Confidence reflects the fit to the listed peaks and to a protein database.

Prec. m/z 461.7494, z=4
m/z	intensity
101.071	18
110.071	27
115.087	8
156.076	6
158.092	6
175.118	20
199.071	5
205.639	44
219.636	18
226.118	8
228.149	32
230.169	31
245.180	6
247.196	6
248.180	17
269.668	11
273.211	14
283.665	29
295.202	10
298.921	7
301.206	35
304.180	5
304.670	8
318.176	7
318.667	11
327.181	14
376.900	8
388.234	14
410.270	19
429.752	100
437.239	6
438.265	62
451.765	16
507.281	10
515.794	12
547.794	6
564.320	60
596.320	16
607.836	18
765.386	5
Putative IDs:
1. (+229.16)-AHQSPQTM(+15.99)EGK(+229.16)R (prob. 99%)
Molecular formula: C71[13C]8H132N22[15N]2O24S; Calculated monoisotopic mass: 1842.9776 Da; Explained intensity: 55%; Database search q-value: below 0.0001; Species: Mus musculus
Peak identities:
175.118: y1
295.202: y3²⁺
547.794: y7²⁺
596.320: y8²⁺
301.206: b1
438.265: b2
219.636: b2²⁺
283.665: b3²⁺
327.181: b4²⁺
158.092: y1-NH3
515.794: y7-CH4SO²⁺
564.320: y8-CH4SO²⁺
318.176: b4-H2O²⁺
318.667: b4-NH3²⁺
273.211: a1
410.270: a2
101.071: Imm-Q
110.071: Imm-H
230.169: tag ion

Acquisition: The sample was sourced from Mus musculus. Sample conditions: material: CD4+ T cell blasts; extract: streptavidin affinity purification; mixed: p110δ-AviTag vs control pull-down, unstimulated vs TCR-stimulated. Proteolysis was carried out with trypsin. Instrument: Q Exactive Plus (fragmentation by HCD).